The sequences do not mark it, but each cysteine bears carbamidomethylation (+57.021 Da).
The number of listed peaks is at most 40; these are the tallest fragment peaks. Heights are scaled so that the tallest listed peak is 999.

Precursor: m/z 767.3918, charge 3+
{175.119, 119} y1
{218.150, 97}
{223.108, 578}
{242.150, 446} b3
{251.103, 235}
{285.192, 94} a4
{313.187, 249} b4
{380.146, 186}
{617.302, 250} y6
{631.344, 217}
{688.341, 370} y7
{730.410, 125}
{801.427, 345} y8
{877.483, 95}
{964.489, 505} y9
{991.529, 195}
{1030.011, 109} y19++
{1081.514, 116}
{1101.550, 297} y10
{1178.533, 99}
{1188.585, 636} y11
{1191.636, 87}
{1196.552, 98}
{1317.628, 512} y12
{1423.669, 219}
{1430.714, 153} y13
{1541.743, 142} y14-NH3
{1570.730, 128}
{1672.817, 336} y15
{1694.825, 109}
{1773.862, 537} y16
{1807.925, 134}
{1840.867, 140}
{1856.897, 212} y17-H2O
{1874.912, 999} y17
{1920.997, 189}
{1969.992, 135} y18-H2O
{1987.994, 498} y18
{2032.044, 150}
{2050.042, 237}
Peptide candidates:
1. AGLALTTNQLESHYLAGGNVDR - 99%
Modified residues: none; Molecular formula: C98H158N30O34; Theoretical neutral mass: 2299.1557 Da; Matched intensity: 67%; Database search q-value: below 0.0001; Protein: Flotillin-like protein FloA (floA, Q99TS3); Position in protein: 67-88; Observed mass: 2299.154 Da; Stretches of unproven order: A1-L3, N8-Q9, G17-D21

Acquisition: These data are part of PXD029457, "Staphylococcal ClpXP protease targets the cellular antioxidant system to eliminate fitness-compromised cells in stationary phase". Taxon: Staphylococcus aureus. Cleaved with trypsin. Instrument: Orbitrap Fusion Lumos.